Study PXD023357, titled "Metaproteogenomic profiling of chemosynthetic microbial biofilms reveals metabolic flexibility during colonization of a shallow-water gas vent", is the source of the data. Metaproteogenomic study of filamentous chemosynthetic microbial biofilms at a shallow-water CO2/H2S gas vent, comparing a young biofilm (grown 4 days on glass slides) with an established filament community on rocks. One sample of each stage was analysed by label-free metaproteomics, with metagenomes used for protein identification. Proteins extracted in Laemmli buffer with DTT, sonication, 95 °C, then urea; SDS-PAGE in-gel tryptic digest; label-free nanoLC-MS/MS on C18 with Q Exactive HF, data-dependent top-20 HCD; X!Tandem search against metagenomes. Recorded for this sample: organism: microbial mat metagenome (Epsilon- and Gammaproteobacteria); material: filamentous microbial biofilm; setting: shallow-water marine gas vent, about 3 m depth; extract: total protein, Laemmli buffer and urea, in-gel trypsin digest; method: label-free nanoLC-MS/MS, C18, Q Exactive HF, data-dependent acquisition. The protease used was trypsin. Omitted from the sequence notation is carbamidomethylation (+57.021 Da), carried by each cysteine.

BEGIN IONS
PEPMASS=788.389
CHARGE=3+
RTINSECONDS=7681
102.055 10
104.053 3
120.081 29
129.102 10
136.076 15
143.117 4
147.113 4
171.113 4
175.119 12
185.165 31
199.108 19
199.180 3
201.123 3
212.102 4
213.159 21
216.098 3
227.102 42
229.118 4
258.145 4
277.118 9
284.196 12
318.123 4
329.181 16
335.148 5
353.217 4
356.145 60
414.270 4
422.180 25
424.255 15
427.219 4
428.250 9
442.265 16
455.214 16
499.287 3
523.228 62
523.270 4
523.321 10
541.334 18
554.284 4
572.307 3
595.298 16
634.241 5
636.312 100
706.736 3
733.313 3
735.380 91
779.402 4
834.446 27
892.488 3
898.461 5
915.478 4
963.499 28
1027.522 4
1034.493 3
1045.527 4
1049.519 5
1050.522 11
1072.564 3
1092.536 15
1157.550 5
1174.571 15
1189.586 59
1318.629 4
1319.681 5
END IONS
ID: VIASAVANGDFEPEEVVITSCR
Match probability: 99%
Competing matches: none in contention
PTMs: only the fixed ones | Intensity explained: 88% | Backbone bonds with an ion: 16 of 21 | Neutral mass: 2362.145 Da | Stretches of unproven order: V1-I2, S4-A5, A7-D10
Marked peaks:
m/z 636.312: y5
m/z 735.380: y6
m/z 523.228: y4
m/z 356.145: int. EPE
m/z 1189.586: y10
m/z 227.102: int. EP
m/z 185.165: a2
m/z 120.081: immonium F
m/z 963.499: y8
m/z 834.446: y7
m/z 422.180: y3
m/z 213.159: b2
m/z 199.108: int. EP-28
m/z 541.334: b6
m/z 455.214: int. PEEV
m/z 595.298: y10(2+)
m/z 442.265: b5
m/z 329.181: int. ASAV
m/z 1174.571: b12
m/z 1092.536: y9
m/z 424.255: b5-18
m/z 284.196: b3
m/z 175.119: y1
m/z 102.055: immonium E
m/z 523.321: b6-18
m/z 277.118: int. FE
m/z 898.461: b10
m/z 1157.550: b12-17
m/z 335.148: y2
m/z 554.284: int. PEEVV
m/z 414.270: a5
m/z 1318.629: y11
m/z 229.118: int. EV
m/z 171.113: int. AV
m/z 258.145: int. SAV
m/z 1027.522: b11-18
m/z 318.123: y2-17
m/z 1045.527: b11
m/z 353.217: b4-18
m/z 143.117: int. AV-28
m/z 201.123: int. EV-28